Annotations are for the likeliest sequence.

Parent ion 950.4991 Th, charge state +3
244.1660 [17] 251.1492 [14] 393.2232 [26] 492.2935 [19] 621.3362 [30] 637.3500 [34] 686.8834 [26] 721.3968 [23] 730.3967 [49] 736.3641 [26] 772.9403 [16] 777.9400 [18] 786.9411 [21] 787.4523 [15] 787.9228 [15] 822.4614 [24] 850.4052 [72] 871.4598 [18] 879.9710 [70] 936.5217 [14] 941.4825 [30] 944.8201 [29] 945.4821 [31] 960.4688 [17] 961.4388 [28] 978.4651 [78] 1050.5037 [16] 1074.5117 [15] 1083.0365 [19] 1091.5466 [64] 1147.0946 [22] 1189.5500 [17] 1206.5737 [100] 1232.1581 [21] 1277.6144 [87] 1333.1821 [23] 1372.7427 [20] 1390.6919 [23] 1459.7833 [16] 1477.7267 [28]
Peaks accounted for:
ion	m/z
y(3) +AFR	393.22
y(4) +V	492.29
y(5) +E	621.34
y(6) +D	736.36
y(7) +N	850.41
y(8) +Q	978.47
y(9) +L	1091.55
y(10) +D	1206.57
y(11) +A	1277.61
y(12) +L	1390.69
y(13) +S	1477.73
y(19)(2+)	1083.04
y(20)(2+) +K	1147.09
y(22)(2+) +GL	1232.16
y(24)(2+) +SD	1333.18
b(12)(2+)	637.35
b(13) +V	1372.74
b(13)(2+)	686.88
b(14) +S	1459.78
b(14)(2+)	730.40
b(15)(2+) +L	786.94
b(16)(2+) +A	822.46
b(17)(2+) +D	879.97
b(18)(2+) +L	936.52
y(8)-NH3	961.44
y(9)-NH3	1074.51
y(10)-NH3	1189.55
b(14)-H2O(2+)	721.40
b(15)-H2O(2+)	777.94
b(17)-NH3(2+)	871.46
a(3)	244.17
precursor-NH3(3+)	944.82
Likeliest peptide: IASDGLKGRVFEVSLADLQNDEVAFR
Estimated confidence: 99%
Other contenders: none
PTMs: none | Monoisotopic mass: 2848.4719 Da | Share of listed intensity explained: 88% | Bonds covered: 16 of 25

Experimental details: Taxon: Mus musculus. The peptides result from digestion with trypsin. The peptide ions were fragmented by HCD; the mass spectrometer was Q Exactive HF-X.